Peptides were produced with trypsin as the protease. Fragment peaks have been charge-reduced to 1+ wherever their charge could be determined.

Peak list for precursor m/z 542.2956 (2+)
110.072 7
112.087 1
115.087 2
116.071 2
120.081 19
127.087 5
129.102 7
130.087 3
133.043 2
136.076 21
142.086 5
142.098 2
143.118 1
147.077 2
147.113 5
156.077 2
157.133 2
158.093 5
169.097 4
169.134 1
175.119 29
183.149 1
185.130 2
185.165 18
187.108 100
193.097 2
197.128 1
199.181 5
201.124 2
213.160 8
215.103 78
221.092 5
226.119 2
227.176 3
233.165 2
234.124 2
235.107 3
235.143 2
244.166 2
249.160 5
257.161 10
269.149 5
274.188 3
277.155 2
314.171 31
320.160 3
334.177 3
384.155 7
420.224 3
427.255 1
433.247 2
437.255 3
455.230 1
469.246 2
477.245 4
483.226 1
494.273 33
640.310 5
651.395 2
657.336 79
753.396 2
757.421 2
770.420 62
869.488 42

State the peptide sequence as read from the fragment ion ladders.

The neutral mass is 1082.577 Da for the 2+ precursor at m/z 542.2956.

The y ions, taken from the C-terminus, build up from water plus a proton (19.018):
y1 175.119: +156.101 = R
y2 274.188: +99.069 = V
y3 437.255: +163.067 = Y
y4 494.273: +57.018 = G
y5 657.336: +163.063 = Y
y6 770.420: +113.084 = L/I
y7 869.488: +99.068 = V
Gap from the last y ion to MH+: 214.10 = perhaps D + V (order unknown)

b-ion series, N-terminus onward, starting at 1.007 (a proton):
b2 215.103: +214.096 = perhaps D + V (order unknown)
b3 314.171: +99.068 = V
b4 427.255: +113.084 = L/I

So far the sequence reads (214.096 Da)VLYGYVR, with masses in place of the unread parts. L = Leu or Ile.

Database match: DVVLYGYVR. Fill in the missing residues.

- DV: calculated 214.095, observed 214.096
The whole peptide comes to 1082.576 Da, against 1082.577 measured.

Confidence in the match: very strong
Annotated peaks:
immonium R-NH3: 112.087
immonium Y: 136.076
y1-NH3+: 158.093
y1+: 175.119
VL-CO internal: 185.165
a2+: 187.108
YG-CO internal: 193.097
VL internal: 213.160
b2+: 215.103
YG internal: 221.092
LY-CO internal: 249.160
y2-NH3+: 257.161
y2+: 274.188
LY internal: 277.155
b3+: 314.171
GYV internal: 320.160
LYG internal: 334.177
YGY internal: 384.155
y3-NH3+: 420.224
b4+: 427.255
VLYG internal: 433.247
y3+: 437.255
y4-NH3+: 477.245
YGYV internal: 483.226
y4+: 494.273
y5-NH3+: 640.310
y5+: 657.336
y6-NH3+: 753.396
y6+: 770.420
y7+: 869.488